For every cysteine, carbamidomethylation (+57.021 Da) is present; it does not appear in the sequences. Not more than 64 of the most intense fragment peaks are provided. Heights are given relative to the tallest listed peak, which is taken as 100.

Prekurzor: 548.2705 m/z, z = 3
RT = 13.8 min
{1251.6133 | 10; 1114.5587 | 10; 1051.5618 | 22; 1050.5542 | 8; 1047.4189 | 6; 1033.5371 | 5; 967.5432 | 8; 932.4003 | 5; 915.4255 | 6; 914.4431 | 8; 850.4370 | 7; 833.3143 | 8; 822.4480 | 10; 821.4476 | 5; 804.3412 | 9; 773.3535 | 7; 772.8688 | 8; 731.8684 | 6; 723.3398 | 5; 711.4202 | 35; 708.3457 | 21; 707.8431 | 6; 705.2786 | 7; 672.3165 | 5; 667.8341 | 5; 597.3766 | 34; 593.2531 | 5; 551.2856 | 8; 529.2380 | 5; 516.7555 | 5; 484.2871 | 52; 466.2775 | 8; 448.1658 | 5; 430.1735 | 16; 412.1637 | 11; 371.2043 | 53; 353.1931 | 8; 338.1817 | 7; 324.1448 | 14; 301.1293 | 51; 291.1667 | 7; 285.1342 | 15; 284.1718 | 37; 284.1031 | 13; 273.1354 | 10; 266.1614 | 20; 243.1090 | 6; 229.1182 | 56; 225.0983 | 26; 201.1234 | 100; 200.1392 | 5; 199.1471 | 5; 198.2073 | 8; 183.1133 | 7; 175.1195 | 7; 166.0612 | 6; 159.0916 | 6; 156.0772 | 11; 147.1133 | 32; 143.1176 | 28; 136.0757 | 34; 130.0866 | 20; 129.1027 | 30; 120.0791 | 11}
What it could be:
  VEYHM(ox)QQNLLSHK	high
Mods: oxidation on M5; Formula: C71H111N21O22S; Precursor error: -2.2 ppm; From protein: Phenol 2-monooxygenase (SMACR_03046, A0A8S8ZU06); Neutral mass: 1641.790 Da
Annotation:
{1251.6133 | 10 y10; 1114.5587 | 10 y9; 1051.5618 | 22 unassigned; 1050.5542 | 8 unassigned; 1047.4189 | 6 unassigned; 1033.5371 | 5 unassigned; 967.5432 | 8 y8; 932.4003 | 5 b7; 915.4255 | 6 unassigned; 914.4431 | 8 unassigned; 850.4370 | 7 unassigned; 833.3143 | 8 unassigned; 822.4480 | 10 y7-NH3; 821.4476 | 5 y7-H2O; 804.3412 | 9 b6; 773.3535 | 7 unassigned; 772.8688 | 8 unassigned; 731.8684 | 6 unassigned; 723.3398 | 5 unassigned; 711.4202 | 35 y6; 708.3457 | 21 unassigned; 707.8431 | 6 y11++; 705.2786 | 7 unassigned; 672.3165 | 5 unassigned; 667.8341 | 5 unassigned; 597.3766 | 34 y5; 593.2531 | 5 unassigned; 551.2856 | 8 unassigned; 529.2380 | 5 b4; 516.7555 | 5 unassigned; 484.2871 | 52 y4; 466.2775 | 8 y4-H2O; 448.1658 | 5 internal YHM(ox); 430.1735 | 16 internal EYH; 412.1637 | 11 internal EYH-H2O; 371.2043 | 53 y3; 353.1931 | 8 y3-H2O; 338.1817 | 7 internal LSH; 324.1448 | 14 unassigned; 301.1293 | 51 internal YH; 291.1667 | 7 unassigned; 285.1342 | 15 unassigned; 284.1718 | 37 y2; 284.1031 | 13 unassigned; 273.1354 | 10 internal YH-CO; 266.1614 | 20 y2-H2O; 243.1090 | 6 internal QN; 229.1182 | 56 b2; 225.0983 | 26 internal SH; 201.1234 | 100 a2; 200.1392 | 5 unassigned; 199.1471 | 5 unassigned; 198.2073 | 8 unassigned; 183.1133 | 7 unassigned; 175.1195 | 7 unassigned; 166.0612 | 6 unassigned; 159.0916 | 6 unassigned; 156.0772 | 11 unassigned; 147.1133 | 32 y1; 143.1176 | 28 unassigned; 136.0757 | 34 Y immonium; 130.0866 | 20 y1-NH3; 129.1027 | 30 y1-H2O; 120.0791 | 11 unassigned}

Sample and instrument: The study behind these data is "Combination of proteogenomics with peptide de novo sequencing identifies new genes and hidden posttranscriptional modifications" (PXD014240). Derived from Sordaria macrospora. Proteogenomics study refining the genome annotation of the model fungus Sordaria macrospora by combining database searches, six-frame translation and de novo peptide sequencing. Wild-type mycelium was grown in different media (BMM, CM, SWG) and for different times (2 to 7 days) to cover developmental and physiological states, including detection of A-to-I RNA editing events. Sample conditions: strain: R19027 (wild type); genotype: wild type; genome: PRJNA391581; material: mycelium; time: 7 days; medium: BMM liquid medium; method: trypsin digestion, pH 8. Protein cleavage by trypsin.